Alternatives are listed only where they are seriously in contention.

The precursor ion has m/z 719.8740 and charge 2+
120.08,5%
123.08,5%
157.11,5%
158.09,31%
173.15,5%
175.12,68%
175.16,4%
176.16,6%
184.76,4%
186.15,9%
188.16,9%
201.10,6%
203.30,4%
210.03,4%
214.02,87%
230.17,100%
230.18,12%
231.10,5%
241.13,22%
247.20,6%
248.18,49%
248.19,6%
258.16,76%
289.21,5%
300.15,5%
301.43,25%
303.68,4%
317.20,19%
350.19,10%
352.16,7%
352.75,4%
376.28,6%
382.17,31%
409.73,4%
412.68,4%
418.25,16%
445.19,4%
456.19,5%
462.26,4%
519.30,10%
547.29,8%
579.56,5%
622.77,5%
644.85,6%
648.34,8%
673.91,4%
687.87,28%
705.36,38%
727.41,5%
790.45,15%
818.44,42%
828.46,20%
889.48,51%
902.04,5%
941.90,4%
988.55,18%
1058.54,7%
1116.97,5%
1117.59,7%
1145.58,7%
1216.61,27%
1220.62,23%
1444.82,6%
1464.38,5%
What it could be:
1. [TMT6plex]-STETGLAVEM[Oxidation]R, probability 85%
2. [TMT6plex]-STETGIAVEM[Oxidation]R, probability 15%
PTMs: a TMT 6/10/11-plex tag on the N-terminus and oxidation on M10; Elemental formula: C56[13C]4H104N15[15N]O22S; Mass error: -0.1 ppm; Matched intensity: 56%; Order not fixed by the main ion series: none
Annotated peaks, taking the likeliest candidate: [(230.17, "cleaved tag"), (258.16, "y(2)-CH4SO"), (175.12, "y(1)"), (889.48, "b(7)"), (818.44, "b(6)"), (705.36, "b(5)"), (158.09, "y(1)-NH3"), (687.87, "parent-CH4SO++"), (828.46, "y(8)-CH4SO"), (317.20, "b(1)"), (988.55, "b(8)"), (418.25, "b(2)"), (790.45, "a(6)"), (519.30, "a(3)"), (547.29, "b(3)"), (648.34, "b(4)"), (1117.59, "b(9)"), (1058.54, "y(10)-CH4SO"), (727.41, "y(7)-CH4SO"), (157.11, "y(1)-H2O"), (300.15, "int. AVE"), (289.21, "a(1)")]

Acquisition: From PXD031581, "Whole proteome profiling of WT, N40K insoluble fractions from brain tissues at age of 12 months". The specimen is from Mus musculus. Experimental condition: run type: fraction series; material: hippocampus; time: 12 months of age; extract: RIPA-insoluble fraction (8 M urea, 2% SDS); tmt mix: wild type and N40K transgenic; fraction: 29. Proteolysis was carried out with trypsin. The instrument in this experiment was Q Exactive HF; ions were fragmented by HCD.